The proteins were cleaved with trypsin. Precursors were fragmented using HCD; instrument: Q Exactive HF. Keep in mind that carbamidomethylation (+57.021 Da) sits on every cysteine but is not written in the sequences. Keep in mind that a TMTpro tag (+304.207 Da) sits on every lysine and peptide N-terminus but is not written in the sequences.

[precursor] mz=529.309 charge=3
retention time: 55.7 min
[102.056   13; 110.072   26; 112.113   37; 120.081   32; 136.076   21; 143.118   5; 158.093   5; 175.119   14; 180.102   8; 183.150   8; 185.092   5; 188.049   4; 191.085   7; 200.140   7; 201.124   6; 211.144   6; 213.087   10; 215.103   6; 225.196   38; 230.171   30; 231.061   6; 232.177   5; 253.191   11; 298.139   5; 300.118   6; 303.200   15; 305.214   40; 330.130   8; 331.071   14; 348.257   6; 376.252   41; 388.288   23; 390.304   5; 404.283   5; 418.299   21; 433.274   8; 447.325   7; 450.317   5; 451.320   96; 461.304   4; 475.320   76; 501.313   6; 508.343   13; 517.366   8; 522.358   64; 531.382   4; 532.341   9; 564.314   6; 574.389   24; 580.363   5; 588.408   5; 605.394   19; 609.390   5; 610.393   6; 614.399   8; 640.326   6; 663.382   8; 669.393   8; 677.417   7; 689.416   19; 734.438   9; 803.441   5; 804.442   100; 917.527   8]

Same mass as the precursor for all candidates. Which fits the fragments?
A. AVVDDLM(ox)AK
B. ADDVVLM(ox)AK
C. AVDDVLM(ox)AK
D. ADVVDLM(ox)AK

Choose A, AVVDDLM(ox)AK. Count of matched b and y ions: 9 for A, 6 for B, 7 for C and 7 for D.

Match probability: 0.99
Peak annotations:
804.442 b5
451.320 y1
475.320 b2
522.358 y2
376.252 b1
305.214 intact tag
574.389 b3
605.394 y3-CH4SO
689.416 b4
917.527 b6
669.393 y3
330.130 internal VDD
447.325 a2
215.103 internal VD
348.257 a1
231.061 internal DD